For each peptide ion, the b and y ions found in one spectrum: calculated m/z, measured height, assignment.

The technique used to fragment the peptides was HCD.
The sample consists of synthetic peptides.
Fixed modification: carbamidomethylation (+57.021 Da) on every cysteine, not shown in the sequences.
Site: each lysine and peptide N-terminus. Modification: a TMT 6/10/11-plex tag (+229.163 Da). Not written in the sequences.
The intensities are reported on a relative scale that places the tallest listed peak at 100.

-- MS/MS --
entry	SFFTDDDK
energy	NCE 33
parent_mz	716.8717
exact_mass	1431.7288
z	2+
m/z, INTENSITY %, Ion
317.202, 39, b1
376.276, 100, y1
464.271, 28, b2
491.303, 49, y2
606.330, 34, y3
611.339, 19, b3
712.387, 9, b4
721.357, 12, y4
822.404, 15, y5
827.414, 24, b5
942.441, 21, b6
969.473, 11, y6
1057.468, 26, b7
1116.541, 10, y7

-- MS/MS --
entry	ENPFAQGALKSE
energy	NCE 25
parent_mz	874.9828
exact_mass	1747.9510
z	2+
m/z, INTENSITY %, Ion
359.213, 50, b1
473.256, 85, b2
570.308, 5, b3
592.350, 25, y3
638.859, 5, y10++
695.880, 15, y11++
705.434, 15, y4
717.377, 15, b4
757.940, 100, b10++
776.472, 5, y5
788.414, 25, b5
801.456, 55, b11++
833.493, 35, y6
916.473, 25, b6
961.552, 15, y7
973.494, 5, b7
1032.589, 15, y8
1044.531, 5, b8
1157.615, 5, b9
1276.710, 20, y10
1390.753, 5, y11

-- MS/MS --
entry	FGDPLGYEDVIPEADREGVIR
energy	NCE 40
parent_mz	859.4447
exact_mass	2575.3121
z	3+
m/z, INTENSITY %, Ion
175.119, 53, y1
288.203, 3, y2
365.222, 21, y6++
377.239, 11, b1
434.260, 9, b2
444.293, 13, y4
458.254, 9, y8++
549.287, 100, b3
571.302, 13, y10++
573.336, 11, y5
646.340, 10, b4
677.378, 15, y12++
729.437, 11, y6
734.891, 6, y13++
759.424, 20, b5
816.445, 31, b6
909.455, 4, y16++
979.509, 8, b7
1014.523, 25, y18++
1108.551, 7, b8
1223.578, 28, b9
1322.647, 6, b10

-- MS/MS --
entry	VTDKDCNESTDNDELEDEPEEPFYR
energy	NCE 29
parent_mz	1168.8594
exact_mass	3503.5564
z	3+
m/z, INTENSITY %, Ion
175.119, 14, y1
329.239, 19, b1
338.182, 4, y2
430.286, 5, b2
451.789, 7, b4++
469.224, 2, y7++
485.251, 2, y3
509.303, 64, b5++
545.313, 44, b3
582.303, 77, y4
589.318, 7, b6++
646.339, 13, b7++
710.861, 36, b8++
711.346, 44, y5
754.377, 20, b9++
804.901, 13, b10++
862.414, 94, b11++
902.571, 2, b4
919.436, 21, b12++
937.441, 100, y7
976.949, 88, b13++
1017.598, 14, b5
1041.470, 57, b14++
1066.484, 86, y8
1098.012, 30, b15++
1162.534, 31, b16++
1164.475, 3, y19++
1181.511, 34, y9
1220.047, 86, b17++
1284.568, 59, b18++
1291.672, 3, b7
1310.554, 32, y10
1397.616, 11, b20++
1420.714, 6, b8
1423.638, 22, y11
1462.137, 21, b21++
1480.632, 21, y22++
1507.746, 3, b9
1552.680, 27, y12
1588.670, 9, y24++
1665.730, 7, b24++
1723.821, 4, b11
1781.750, 19, y14
1896.777, 4, y15
1997.825, 3, y16

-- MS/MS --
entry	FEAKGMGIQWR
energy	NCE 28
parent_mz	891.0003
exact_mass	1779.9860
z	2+
m/z, INTENSITY %, Ion
175.119, 91, y1
361.198, 25, y2
377.239, 48, b1
489.257, 20, y3
496.302, 5, b5++
506.281, 68, b2
561.823, 16, b6++
577.318, 24, b3
590.333, 33, b7++
602.341, 7, y4
602.845, 11, y8++
638.363, 74, y9++
646.875, 37, b8++
659.362, 28, y5
702.885, 27, y10++
710.905, 100, b9++
790.403, 21, y6
803.944, 44, b10++
847.424, 68, y7
934.576, 40, b4
991.598, 20, b5
1122.638, 20, b6
1179.660, 30, b7
1204.682, 25, y8
1275.719, 67, y9
1292.744, 30, b8
1404.762, 63, y10
1420.802, 37, b9
1606.882, 67, b10

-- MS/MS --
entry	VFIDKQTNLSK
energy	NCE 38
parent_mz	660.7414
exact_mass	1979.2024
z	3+
m/z, INTENSITY %, Ion
329.239, 71, b1
376.276, 76, y1
463.308, 43, y2
476.307, 29, b2
531.342, 14, b5++
576.392, 17, y3
589.391, 17, b3
595.371, 10, b6++
638.903, 100, y7++
690.435, 19, y4
696.417, 14, y8++
702.916, 33, b8++
704.418, 60, b4
752.959, 17, y9++
791.482, 24, y5
802.974, 12, b10++
826.493, 57, y10++
919.541, 12, y6

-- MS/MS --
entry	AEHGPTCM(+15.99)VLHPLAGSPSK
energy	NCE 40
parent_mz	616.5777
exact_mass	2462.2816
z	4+
m/z, INTENSITY %, Ion
280.684, 18, y3++
284.158, 23, b3++
301.207, 12, b1
312.669, 15, b4++
324.200, 2, y4++
361.195, 5, b5++
376.276, 48, y1
411.719, 13, b6++
430.250, 59, b2
463.308, 44, y2
491.734, 30, b7++
493.298, 4, y8++
493.574, 5, b11+++
560.361, 100, y3
561.827, 2, y9++
565.252, 64, b8++
567.309, 43, b3
614.786, 44, b9++
624.330, 34, b4
647.393, 19, y4
671.328, 20, b10++
704.414, 47, y5
721.383, 2, b5
739.858, 5, b11++
775.451, 60, y6
822.431, 5, b6
888.535, 12, y7
982.461, 4, b7
985.588, 26, y8
1129.497, 2, b8
1228.565, 3, b9
1341.649, 5, b10

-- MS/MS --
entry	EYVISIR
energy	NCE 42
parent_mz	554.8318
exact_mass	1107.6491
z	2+
m/z, INTENSITY %, Ion
175.119, 100, y1
288.203, 8, y2
359.213, 36, b1
375.235, 8, y3
488.319, 6, y4
522.276, 42, b2
587.388, 4, y5
621.345, 45, b3
734.429, 15, b4
750.451, 12, y6
821.461, 10, b5

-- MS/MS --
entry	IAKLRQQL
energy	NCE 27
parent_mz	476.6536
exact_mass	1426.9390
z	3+
m/z, INTENSITY %, Ion
442.820, 100, b4++
520.871, 50, b5++
543.353, 50, y7++

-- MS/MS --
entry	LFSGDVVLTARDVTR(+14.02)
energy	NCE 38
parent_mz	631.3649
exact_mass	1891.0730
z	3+
m/z, INTENSITY %, Ion
189.135, 100, y1
290.182, 7, y2
343.254, 43, b1
366.212, 6, y6++
389.251, 51, y3
416.735, 4, y7++
473.277, 5, y8++
504.278, 15, y4
522.812, 5, y9++
572.346, 71, y10++
577.355, 8, b3
634.376, 7, b4
658.370, 7, y12++
660.379, 2, y5
694.909, 4, b11++
701.886, 11, y13++
731.416, 3, y6
749.403, 91, b5
752.422, 18, b12++
775.420, 22, y14++
801.956, 3, b13++
832.464, 27, y7
848.472, 43, b6
852.480, 11, b14++
945.548, 3, y8
947.540, 19, b7
1060.624, 3, b8

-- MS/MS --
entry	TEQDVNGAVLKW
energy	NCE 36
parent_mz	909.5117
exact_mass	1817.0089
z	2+
m/z, INTENSITY %, Ion
331.218, 14, b1
460.260, 29, b2
562.355, 39, y2
588.319, 16, b3
675.439, 43, y3
703.346, 100, b4
774.508, 12, y4
802.414, 39, b5
807.467, 45, b11++
902.566, 22, y6
916.457, 34, b6
973.479, 22, b7
1016.609, 40, y7
1044.516, 49, b8
1115.677, 30, y8
1143.584, 50, b9
1256.668, 34, b10

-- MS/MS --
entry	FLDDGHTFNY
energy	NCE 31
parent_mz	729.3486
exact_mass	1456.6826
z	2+
m/z, INTENSITY %, Ion
182.081, 2, y1
296.124, 12, y2
377.239, 7, b1
443.193, 2, y3
457.732, 75, b6++
490.323, 5, b2
508.256, 100, b7++
544.240, 2, y4
581.790, 15, b8++
605.350, 29, b3
638.812, 44, b9++
681.299, 2, y5
720.377, 59, b4
738.321, 2, y6
777.398, 74, b5
853.348, 2, y7
914.457, 25, b6
1015.505, 7, b7
1162.573, 1, b8

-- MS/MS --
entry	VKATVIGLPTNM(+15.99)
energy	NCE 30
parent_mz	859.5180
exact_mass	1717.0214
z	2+
m/z, INTENSITY %, Ion
166.053, 3, y1
280.096, 20, y2
329.239, 2, b1
381.144, 5, y3
478.197, 93, y4
535.871, 10, b6++
564.381, 35, b7++
591.281, 4, y5
620.923, 62, b8++
648.302, 2, y6
669.450, 3, b9++
686.497, 4, b2
719.974, 11, b10++
757.534, 3, b3
761.386, 2, y7
776.995, 12, b11++
957.650, 19, b5
1070.734, 26, b6
1127.755, 37, b7
1240.839, 100, b8
1438.940, 4, b10